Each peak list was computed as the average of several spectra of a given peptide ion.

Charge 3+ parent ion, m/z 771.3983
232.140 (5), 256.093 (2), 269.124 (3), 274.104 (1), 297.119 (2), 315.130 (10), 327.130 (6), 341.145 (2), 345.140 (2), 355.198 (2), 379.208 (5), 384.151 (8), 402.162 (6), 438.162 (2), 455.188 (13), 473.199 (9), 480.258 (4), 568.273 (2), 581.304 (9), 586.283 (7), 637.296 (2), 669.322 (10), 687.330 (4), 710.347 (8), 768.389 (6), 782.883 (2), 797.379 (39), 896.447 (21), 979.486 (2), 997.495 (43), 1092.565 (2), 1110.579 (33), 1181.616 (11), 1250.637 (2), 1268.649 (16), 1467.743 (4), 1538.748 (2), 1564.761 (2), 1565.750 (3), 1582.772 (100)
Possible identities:
#1 M[Oxidation]ELVLKDAQSALTVSETTFGR	very strong
Molecular formula: C99H166N26O35S
Calculated monoisotopic mass: 2311.1730 Da
Intensity explained: 80%
Source protein: Large ribosomal subunit protein uL4 (rplD, P60723)
Protein's organism: Escherichia coli
Labelled peaks: 232.140 is y2, 379.208 is y3, 480.258 is y4, 581.304 is y5, 710.347 is y6, 797.379 is y7, 896.447 is y8, 997.495 is y9, 1110.579 is y10, 1181.616 is y11, 1268.649 is y12, 1467.743 is y14, 1582.772 is y15, 979.486 is y9-H2O, 1092.565 is y10-H2O, 1250.637 is y12-H2O, 1564.761 is y15-H2O, 1565.750 is y15-NH3, 782.883 is y15-H2O++, 315.130 is int DAQ, 402.162 is int DAQS

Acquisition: Sample species: Escherichia coli. The method of fragmentation was HCD.